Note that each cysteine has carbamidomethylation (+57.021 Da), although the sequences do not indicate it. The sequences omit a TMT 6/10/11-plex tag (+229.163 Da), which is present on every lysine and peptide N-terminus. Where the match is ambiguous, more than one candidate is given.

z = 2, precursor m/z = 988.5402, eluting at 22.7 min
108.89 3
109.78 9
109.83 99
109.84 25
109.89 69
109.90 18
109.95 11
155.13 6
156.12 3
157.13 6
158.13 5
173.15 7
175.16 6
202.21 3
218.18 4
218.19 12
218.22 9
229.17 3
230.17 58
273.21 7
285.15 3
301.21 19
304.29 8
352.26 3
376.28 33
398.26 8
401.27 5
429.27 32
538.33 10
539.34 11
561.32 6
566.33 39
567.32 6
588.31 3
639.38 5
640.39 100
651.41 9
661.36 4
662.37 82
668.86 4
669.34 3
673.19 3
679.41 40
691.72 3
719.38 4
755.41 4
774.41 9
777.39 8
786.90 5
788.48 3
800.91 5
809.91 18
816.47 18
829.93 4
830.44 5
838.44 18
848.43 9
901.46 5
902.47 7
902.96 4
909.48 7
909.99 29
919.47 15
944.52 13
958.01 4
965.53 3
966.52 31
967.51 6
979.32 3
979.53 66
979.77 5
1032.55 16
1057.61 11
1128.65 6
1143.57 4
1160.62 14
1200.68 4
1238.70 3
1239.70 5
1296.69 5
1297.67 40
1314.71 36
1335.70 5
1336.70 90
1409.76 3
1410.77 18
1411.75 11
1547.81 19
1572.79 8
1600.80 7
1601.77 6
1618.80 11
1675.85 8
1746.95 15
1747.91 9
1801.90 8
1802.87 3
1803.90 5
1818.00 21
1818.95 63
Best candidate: AQHLHQLAADTYK plus a sodium ion in place of a proton (+21.982 Da), site not determined (0.90)
Protein match: Somatotropin (Gh1, P01244); Location: 43-55; Protein's organism: Rattus norvegicus; Neutral mass: 1975.066 Da
What each peak is: 230.17 -> cleaved tag, 273.21 -> a1+, 301.21 -> b1+, 376.28 -> y1+, 401.27 -> a2+, 429.27 -> b2+, 538.33 -> a3+, 539.34 -> y2+, 566.33 -> b3+, 640.39 -> y3+, 651.41 -> a4+, 668.86 -> b10++, 679.41 -> b4+, 719.38 -> b11++, 774.41 -> y11++, 777.39 -> y4+, 788.48 -> a5+, 800.91 -> b12++, 816.47 -> b5+, 829.93 -> y12-NH3++, 830.44 -> y12-NH3++ iso1, 838.44 -> y12++, 848.43 -> y5+, 901.46 -> y6-H2O+, 919.47 -> y6+, 944.52 -> b6+, 979.53 -> parent-H2O++, 1032.55 -> y7+, 1057.61 -> b7+, 1128.65 -> b8+, 1143.57 -> y8-NH3+, 1160.62 -> y8+, 1297.67 -> y9+, 1336.70 -> b10+, 1410.77 -> y10+, 1547.81 -> y11+, 1600.80 -> b12+, 1675.85 -> y12+

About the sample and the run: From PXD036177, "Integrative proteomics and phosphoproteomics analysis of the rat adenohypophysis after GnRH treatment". Sample source (organism): Rattus norvegicus. Sample details: material: adenohypophysis; multiplexed conditions: negative control and GnRH (gonadorelin) treated. Cleaved with trypsin. Instrument and fragmentation method: Q Exactive HF, HCD.